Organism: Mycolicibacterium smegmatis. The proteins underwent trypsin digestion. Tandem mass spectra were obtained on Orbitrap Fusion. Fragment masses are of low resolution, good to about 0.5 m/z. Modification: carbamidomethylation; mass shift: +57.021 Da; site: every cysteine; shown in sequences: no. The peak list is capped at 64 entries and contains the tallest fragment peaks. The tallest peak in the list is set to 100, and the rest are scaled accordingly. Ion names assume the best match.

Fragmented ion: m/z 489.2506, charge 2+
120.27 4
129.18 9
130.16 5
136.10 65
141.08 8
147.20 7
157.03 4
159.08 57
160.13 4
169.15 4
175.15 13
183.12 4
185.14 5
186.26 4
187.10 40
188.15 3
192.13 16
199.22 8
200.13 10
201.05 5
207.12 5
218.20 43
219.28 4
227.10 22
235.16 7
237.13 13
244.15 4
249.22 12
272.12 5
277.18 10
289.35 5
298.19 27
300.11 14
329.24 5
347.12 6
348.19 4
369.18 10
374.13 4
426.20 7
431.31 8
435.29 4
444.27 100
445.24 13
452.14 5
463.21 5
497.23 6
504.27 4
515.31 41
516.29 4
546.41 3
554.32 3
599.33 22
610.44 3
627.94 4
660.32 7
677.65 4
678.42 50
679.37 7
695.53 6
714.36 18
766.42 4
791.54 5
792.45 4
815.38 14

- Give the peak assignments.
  {"147.20": "y1", "218.20": "y2", "347.12": "y3", "444.27": "y4", "515.31": "y5", "678.42": "y6", "791.54": "y7", "187.10": "b2", "300.11": "b3", "463.21": "b4", "129.18": "y1-18", "200.13": "y2-18", "329.24": "y3-18", "426.20": "y4-18", "497.23": "y5-18", "249.22": "y5-18^2+", "660.32": "y6-18", "169.15": "b2-18", "159.08": "a2", "272.12": "a3", "435.29": "a4", "136.10": "Imm-Y", "679.37": "y6 isotope"}

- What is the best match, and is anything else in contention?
  DALYAPEAK, probability 99%

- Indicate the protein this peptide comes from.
  asparagine synthase (glutamine-hydrolyzing) (MSMEI_2532, I7FBU9), residues 544 to 552.

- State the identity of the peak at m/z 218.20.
  m/z: 218.20 | Ion: y2 | Description: the last 2 residues (AK), charge 1+